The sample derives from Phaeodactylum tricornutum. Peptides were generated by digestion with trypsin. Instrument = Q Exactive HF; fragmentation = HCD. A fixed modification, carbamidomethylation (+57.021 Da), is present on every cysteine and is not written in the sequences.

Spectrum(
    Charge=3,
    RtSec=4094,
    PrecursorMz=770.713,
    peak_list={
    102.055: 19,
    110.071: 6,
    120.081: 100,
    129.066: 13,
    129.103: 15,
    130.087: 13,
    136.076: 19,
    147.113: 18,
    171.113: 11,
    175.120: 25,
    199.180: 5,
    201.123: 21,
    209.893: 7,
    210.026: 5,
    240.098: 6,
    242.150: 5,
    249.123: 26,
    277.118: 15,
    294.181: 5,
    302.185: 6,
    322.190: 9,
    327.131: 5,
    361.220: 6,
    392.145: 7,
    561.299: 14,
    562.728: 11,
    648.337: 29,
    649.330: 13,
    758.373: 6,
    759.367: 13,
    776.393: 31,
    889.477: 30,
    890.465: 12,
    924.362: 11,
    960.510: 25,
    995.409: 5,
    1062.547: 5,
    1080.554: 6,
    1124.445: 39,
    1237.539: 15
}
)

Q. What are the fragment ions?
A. {"102.055": "imm. E", "110.071": "imm. H", "175.120": "y1", "242.150": "b2", "361.220": "y3", "561.299": "y5", "562.728": "b10(2+)", "648.337": "y6", "758.373": "y7-H2O", "759.367": "y7-NH3", "776.393": "y7", "889.477": "y8", "924.362": "b8", "960.510": "y9", "995.409": "b9", "1124.445": "b10", "1237.539": "b11"}

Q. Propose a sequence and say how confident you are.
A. LQEHGEDDAELLALQSAESVR (confidence 0.99)